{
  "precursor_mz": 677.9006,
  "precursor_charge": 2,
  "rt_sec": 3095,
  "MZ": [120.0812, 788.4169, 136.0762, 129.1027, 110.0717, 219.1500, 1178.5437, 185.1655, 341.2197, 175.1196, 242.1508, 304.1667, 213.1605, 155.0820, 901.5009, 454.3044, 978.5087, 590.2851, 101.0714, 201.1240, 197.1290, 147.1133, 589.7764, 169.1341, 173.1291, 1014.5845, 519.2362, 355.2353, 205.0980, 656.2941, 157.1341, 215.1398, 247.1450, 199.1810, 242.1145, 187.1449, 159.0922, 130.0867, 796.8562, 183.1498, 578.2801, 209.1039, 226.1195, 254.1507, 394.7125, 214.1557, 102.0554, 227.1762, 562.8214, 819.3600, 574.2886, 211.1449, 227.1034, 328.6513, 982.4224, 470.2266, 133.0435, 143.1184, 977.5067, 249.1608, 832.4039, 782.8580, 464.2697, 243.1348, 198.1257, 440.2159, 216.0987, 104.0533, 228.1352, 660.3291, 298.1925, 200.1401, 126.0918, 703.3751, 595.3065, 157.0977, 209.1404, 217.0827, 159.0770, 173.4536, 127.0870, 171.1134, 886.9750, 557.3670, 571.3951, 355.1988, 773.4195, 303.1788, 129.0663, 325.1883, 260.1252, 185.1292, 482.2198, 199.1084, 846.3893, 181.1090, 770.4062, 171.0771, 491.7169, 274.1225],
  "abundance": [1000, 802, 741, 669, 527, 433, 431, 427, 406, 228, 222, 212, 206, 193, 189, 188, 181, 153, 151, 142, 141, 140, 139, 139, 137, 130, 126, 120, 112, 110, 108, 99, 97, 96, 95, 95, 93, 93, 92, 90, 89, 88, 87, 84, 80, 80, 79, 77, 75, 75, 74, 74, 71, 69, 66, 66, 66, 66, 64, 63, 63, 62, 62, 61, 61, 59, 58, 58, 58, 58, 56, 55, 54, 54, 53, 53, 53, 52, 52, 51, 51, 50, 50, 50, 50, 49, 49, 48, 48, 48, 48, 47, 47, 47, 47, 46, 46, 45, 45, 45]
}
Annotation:
ion	m/z
y7	788.4169
y1-H2O	129.1027
a2	185.1655
b3	341.2197
b2	213.1605
y8	901.5009
b4	454.3044
imm(Q)	101.0714
y1	147.1133
y9	1014.5845
int. IQL	355.2353
y1-NH3	130.0867
y5	578.2801
y7++	394.7125
y10-H2O++	562.8214
int. PIND	440.2159
int. PIN	325.1883
y7-H2O	770.4062
Best candidate: VIQLLPINDTTK (prob. 99%)
PTMs: none; Molecular formula: C61H107N15O19; Monoisotopic mass: 1353.7868 Da; Precursor mass error: -0.1 ppm; Explained intensity: 29%; Cleavages seen: 6 of 11
Likely also present: VFGVIPGVTDKDYYTNSNHVPVYYHC(cam)SPR (5+, m/z 677.73): y1 175.1196, b2 247.1450, b3 304.1667, y4 519.2362, y5 656.2941, y6 819.3600, y7 982.4224, y9 1178.5437

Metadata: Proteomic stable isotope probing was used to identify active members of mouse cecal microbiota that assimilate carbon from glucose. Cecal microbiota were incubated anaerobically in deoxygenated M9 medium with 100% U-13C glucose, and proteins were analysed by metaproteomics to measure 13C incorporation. Conditions of this sample: organism: mouse cecal microbiota; treatment: 100% U-13C glucose labelling; medium: deoxygenated M9 medium with 0.3 g/L sodium thioglycolate; setting: anaerobic incubation. Peptides were generated by digestion with trypsin. Instrument: Orbitrap Fusion Lumos (fragmentation by HCD).